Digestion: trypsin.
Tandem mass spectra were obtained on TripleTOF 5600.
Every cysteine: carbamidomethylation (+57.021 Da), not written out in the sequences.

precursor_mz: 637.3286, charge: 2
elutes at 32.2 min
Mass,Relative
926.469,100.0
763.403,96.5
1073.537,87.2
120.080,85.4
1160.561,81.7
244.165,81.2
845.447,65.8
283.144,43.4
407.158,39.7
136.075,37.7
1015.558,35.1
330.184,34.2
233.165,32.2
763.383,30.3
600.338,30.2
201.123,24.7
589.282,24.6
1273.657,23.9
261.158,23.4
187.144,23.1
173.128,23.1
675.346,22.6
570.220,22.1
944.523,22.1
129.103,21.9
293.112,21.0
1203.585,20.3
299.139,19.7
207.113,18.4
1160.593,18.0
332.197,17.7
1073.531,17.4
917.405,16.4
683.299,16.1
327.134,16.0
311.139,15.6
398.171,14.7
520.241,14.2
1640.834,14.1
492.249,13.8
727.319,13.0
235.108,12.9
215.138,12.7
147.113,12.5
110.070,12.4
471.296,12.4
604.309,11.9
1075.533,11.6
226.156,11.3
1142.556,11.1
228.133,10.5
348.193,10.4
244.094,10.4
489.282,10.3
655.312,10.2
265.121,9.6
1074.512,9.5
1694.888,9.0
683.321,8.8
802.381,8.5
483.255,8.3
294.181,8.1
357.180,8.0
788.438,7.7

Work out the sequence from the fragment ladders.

The precursor, m/z 637.3286 with charge state 2+, has neutral mass 1272.643 Da.

y series, C-terminal end first, starting from the mass of water plus a proton (19.018):
y1 147.113: +128.095 = K
y2 244.165: +97.052 = P
y4 471.296: +227.131 = maybe A + R, or L/I + N, or Q + V; order not shown
y5 600.338: +129.042 = E
y6 763.403: +163.065 = Y
y7 926.469: +163.066 = Y
y8 1073.531: +147.062 = F
y9 1160.561: +87.030 = S
Last y ion to MH+: 113.09 = L/I

b ions, from the N-terminus, starting at a proton (1.007):
b2 201.123: +200.116 = maybe L/I + S, or T + V; order not shown
b3 348.193: +147.070 = F
b(n) 917.405: +569.212 = a stretch that the mass alone does not identify
Last b ion to whole peptide (MH+, less water): 338.23 = a stretch that the mass alone does not identify

Between the cleavages of b 917.405 and y 471.296, by the precursor mass: 114.04 = N
Between the cleavages of b 917.405 and y 244.165, by the precursor mass: 113.09 = L/I

Record: peptide ISFYYENIPK, matched; mass 1272.639 Da, calculated. These steps cannot tell L from I.

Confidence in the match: 99%
Peak assignments:
  120.080 immonium F
  129.103 y(1)-H2O
  136.075 immonium Y
  147.113 y(1)
  173.128 a(2)
  201.123 b(2)
  207.113 internal-SF-CO
  226.156 y(2)-H2O
  228.133 internal-NI
  235.108 internal-SF
  244.094 internal-EN
  244.165 y(2)
  265.121 internal-YE-CO
  283.144 internal-FY-CO
  293.112 internal-YE
  299.139 internal-YY-CO
  311.139 internal-FY
  327.134 internal-YY
  330.184 b(3)-H2O
  348.193 b(3)
  357.180 internal-ENI
  398.171 internal-SFY
  407.158 internal-YEN
  471.296 y(4)
  520.241 internal-YENI
  570.220 internal-YYEN
  600.338 y(5)
  763.403 y(6)
  917.405 b(7)
  926.469 y(7)
  1073.531 y(8)
  1142.556 y(9)-H2O
  1160.561 y(9)